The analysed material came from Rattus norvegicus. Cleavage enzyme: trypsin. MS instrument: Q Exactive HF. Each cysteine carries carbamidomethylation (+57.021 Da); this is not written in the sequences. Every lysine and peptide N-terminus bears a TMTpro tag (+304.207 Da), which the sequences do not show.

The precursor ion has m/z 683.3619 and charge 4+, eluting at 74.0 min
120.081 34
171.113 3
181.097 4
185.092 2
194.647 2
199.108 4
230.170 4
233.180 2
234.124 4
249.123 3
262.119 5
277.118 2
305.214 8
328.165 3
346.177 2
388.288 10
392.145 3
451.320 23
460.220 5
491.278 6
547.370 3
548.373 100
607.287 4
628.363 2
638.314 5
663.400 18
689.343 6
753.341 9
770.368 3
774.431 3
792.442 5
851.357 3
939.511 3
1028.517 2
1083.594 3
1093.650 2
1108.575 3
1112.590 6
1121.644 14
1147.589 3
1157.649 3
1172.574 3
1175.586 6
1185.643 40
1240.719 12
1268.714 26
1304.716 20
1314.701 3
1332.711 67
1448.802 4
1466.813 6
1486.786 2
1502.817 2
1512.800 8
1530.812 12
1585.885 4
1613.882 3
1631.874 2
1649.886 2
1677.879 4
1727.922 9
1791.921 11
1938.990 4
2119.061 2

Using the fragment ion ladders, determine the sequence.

The neutral mass calculated from the precursor m/z 683.3619 and charge 4+ is 2729.418 Da.

The y-ion series, read from the C-terminus, with a start of 19.018 (water plus a proton):
y1 451.320: +432.302 = K(+304.21)
y2 548.373: +97.053 = P
y3 663.400: +115.027 = D
y4 792.442: +129.042 = E
y5 939.511: +147.069 = F
Remaining mass between the last y ion and MH+: 1790.91 = a stretch of undetermined residues

b series, N-terminal residue first, counted from a proton (1.007):
b? 491.278: +490.271 = possibly W, or A + D, or E + G, after taking off the terminal +304.21
b? 638.314: +147.036 = M(+15.99)
b? 753.341: +115.027 = D
b? 1185.643: +432.302 = K(+304.21)
b? 1332.711: +147.068 = F
b? 1530.812: +198.101 = possibly P + T
b? 1677.879: +147.067 = F
b? 1791.921: +114.042 = N
b? 1938.990: +147.069 = F

What the steps support is [490.271 Da]M(+15.99)DKF[198.101 Da]FNFEDPK; they leave the rest open.

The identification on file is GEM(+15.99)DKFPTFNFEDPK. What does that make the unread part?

(+304.21)-GE weighs 490.271, for the gap of 490.271.
PT weighs 198.100, for the gap of 198.101.
Its calculated mass is 2729.419 Da, and the precursor gives 2729.418.

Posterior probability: 99%
Labelled peaks: imm F at 120.081, int PT-CO at 171.113, int PT-H2O at 181.097, int PT at 199.108, int FN-CO at 234.124, int TF at 249.123, int FN at 262.119, int FE at 277.118, intact tag at 305.214, int FPT-H2O at 328.165, int FPT at 346.177, int FED at 392.145, y1 at 451.320, int PTFN at 460.220, b2 at 491.278, y2 at 548.373, int PTFNF at 607.287, b3 at 638.314, y3 at 663.400, b4-CH4SO at 689.343, b4 at 753.341, y4-H2O at 774.431, y4 at 792.442, y5 at 939.511, b5-CH4SO at 1121.644, a5 at 1157.649, b5 at 1185.643, b6-CH4SO at 1268.714, a6 at 1304.716, b6-H2O at 1314.701, b6 at 1332.711, b8-CH4SO at 1466.813, a8 at 1502.817, b8-H2O at 1512.800, b8 at 1530.812, b9-CH4SO at 1613.882, a9 at 1649.886, b9 at 1677.879, b10-CH4SO at 1727.922, b10 at 1791.921, b11 at 1938.990, b13-CH4SO at 2119.061